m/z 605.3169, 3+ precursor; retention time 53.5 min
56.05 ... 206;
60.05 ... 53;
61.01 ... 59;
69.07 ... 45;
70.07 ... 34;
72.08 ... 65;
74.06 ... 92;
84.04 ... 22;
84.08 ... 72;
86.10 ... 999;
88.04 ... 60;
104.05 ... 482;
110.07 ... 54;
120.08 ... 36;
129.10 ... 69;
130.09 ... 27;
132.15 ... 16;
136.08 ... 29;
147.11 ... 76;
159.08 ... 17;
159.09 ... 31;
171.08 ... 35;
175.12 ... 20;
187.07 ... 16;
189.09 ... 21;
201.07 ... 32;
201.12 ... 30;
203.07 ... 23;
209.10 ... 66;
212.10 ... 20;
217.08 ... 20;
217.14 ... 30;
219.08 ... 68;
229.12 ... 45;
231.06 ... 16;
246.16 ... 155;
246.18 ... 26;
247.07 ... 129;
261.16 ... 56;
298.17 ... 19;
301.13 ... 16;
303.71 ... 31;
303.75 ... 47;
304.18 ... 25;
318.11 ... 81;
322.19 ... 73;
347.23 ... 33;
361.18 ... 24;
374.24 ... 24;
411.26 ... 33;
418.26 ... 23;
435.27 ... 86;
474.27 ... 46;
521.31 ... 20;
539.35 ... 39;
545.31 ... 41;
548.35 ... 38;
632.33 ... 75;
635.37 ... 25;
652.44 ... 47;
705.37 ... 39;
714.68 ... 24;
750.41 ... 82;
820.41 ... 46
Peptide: HAIILSDMIDTGEATVK, near certain, 99%
Error: -0.2 ppm | Matched intensity: 68% | Backbone bonds with an ion: 11 of 16
Assignments: {"147.11": "y1", "74.06": "y1²⁺", "246.18": "y2", "347.23": "y3", "418.26": "y4", "705.37": "y7", "820.41": "y8", "209.10": "b2", "322.19": "b3", "435.27": "b4", "548.35": "b5", "750.41": "b7", "129.10": "y1-H2O", "130.09": "y1-NH3", "201.12": "y4-NH3²⁺", "304.18": "b3-H2O", "159.08": "internal TG", "187.07": "internal GE", "189.09": "internal DT-CO", "203.07": "internal SD", "217.08": "internal DT", "219.08": "internal DM-CO", "229.12": "internal ID", "247.07": "internal DM", "60.05": "S immonium", "72.08": "V immonium", "84.04": "E-H2O immonium", "84.08": "K-NH3 immonium", "86.10": "L/I immonium", "88.04": "D immonium", "104.05": "M immonium", "110.07": "H immonium"}

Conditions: Organism(s): Fructobacillus tropaeoli. The study examines how the lactic acid bacterium Fructobacillus tropaeoli CRL 2034 makes selenoproteins. Cells were grown with 0 or 5 ppm selenium, and their cell-free extracts were separated by size-exclusion chromatography with selenium detection by ICP-MS. The main selenium peak was then digested and analysed by shotgun proteomics. The sample: strain: CRL 2034; material: cell-free extract; medium: MRSf; time: 24 h growth; extract: size-exclusion chromatography selenium peak fraction, trypsin digest. The digesting enzyme was trypsin. Tandem mass spectra were obtained on Q Exactive HF by means of HCD fragmentation.